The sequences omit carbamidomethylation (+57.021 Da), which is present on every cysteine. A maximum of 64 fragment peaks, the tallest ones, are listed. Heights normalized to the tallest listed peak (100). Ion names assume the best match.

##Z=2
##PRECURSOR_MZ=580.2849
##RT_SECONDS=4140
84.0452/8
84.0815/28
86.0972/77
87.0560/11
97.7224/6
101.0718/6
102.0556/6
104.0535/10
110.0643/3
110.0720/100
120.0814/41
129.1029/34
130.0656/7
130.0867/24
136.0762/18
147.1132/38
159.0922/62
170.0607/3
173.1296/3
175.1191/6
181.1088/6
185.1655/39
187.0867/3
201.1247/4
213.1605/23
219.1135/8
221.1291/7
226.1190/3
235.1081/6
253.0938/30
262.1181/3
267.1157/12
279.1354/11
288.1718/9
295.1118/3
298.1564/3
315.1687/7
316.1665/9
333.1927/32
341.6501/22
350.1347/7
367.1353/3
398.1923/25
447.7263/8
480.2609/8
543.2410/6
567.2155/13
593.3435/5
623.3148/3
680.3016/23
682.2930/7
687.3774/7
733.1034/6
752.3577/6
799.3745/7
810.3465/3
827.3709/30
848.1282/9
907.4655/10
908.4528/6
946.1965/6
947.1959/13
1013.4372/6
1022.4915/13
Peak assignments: y1 +K (147.1132) | y2 +W (333.1927) | y3 +F (480.2609) | y4 +L (593.3435) | y7 +NAE (907.4655) | y8 +D (1022.4915) | b2 +HD (253.0938) | b3 +N (367.1353) | b5 +AE (567.2155) | b6 +L (680.3016) | b7 +F (827.3709) | b8 +W (1013.4372) | y1-H2O (129.1029) | y1-NH3 (130.0867) | y2-NH3 (316.1665) | b7-NH3 (810.3465) | a7 (799.3745) | immonium E-H2O (84.0452) | immonium K-NH3 (84.0815) | immonium L/I (86.0972) | immonium N (87.0560) | immonium E (102.0556) | immonium H (110.0720) | immonium F (120.0814) | immonium W (159.0922)
Ranking: {"HDNAELFWK": "99%"}
PTMs: none
Elemental formula: C54H74N14O15
Share of listed intensity explained: 65%
Protein's organism: Nematostella vectensis
Order taken from the database: A4-E5

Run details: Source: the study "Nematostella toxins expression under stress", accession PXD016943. Sample from Nematostella vectensis. Sample details: material: whole polyps (3 females pooled); strain: North Carolina population; treatment: control (20 °C, normal conditions). Proteins were digested with trypsin. Fragmentation by HCD; spectra measured on Q Exactive.